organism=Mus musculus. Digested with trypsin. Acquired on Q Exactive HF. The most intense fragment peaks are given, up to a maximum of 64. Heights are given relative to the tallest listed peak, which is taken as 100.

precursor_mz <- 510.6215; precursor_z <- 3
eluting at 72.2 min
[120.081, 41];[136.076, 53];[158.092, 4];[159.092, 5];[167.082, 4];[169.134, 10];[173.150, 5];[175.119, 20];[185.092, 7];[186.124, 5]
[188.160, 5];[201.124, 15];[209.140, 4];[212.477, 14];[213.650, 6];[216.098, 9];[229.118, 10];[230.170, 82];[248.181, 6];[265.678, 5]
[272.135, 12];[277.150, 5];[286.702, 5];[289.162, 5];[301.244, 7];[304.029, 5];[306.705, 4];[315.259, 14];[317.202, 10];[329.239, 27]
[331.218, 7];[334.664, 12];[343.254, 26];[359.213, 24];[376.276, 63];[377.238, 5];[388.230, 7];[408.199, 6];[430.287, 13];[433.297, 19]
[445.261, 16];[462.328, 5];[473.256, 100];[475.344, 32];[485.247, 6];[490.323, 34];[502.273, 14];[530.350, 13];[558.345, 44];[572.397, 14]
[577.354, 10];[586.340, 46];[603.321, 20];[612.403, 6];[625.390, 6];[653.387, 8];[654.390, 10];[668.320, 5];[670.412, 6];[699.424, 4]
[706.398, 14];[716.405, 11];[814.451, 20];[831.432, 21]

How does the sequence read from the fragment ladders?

Precursor (3+) at m/z 510.6215: neutral mass 1528.843 Da.

Starting from water plus a proton (19.018), the y series reads from the C-terminus:
y1 175.119: +156.101 = R
y2 289.162: +114.043 = N
y3 388.230: +99.068 = V
y4 502.273: +114.043 = N
y5 603.321: +101.048 = T
y6 716.405: +113.084 = L/I
y7 831.432: +115.027 = D
Difference between MH+ and the last y ion: 698.42 = residues left unassigned

Beginning at a proton (1.007), read the b ions from the N-terminus:
b1 359.213: +358.206 = E with the terminal +229.16
b2 473.256: +114.043 = N
b3 586.340: +113.084 = L/I
b4 699.424: +113.084 = L/I
b5 814.451: +115.027 = D

Matched peptide: (tmt)-ENIIDLTNVNR. Calculated mass: 1528.841 Da. Note that the steps do not separate L from I.

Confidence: 0.99
Explained peaks: 175.119 (y(1)) | 289.162 (y(2)) | 388.230 (y(3)) | 502.273 (y(4)) | 603.321 (y(5)) | 716.405 (y(6)) | 831.432 (y(7)) | 359.213 (b(1)) | 473.256 (b(2)) | 586.340 (b(3)) | 699.424 (b(4)) | 814.451 (b(5)) | 158.092 (y(1)-NH3) | 272.135 (y(2)-NH3) | 485.247 (y(4)-NH3) | 331.218 (a(1)) | 445.261 (a(2)) | 558.345 (a(3)) | 230.170 (cleaved tag)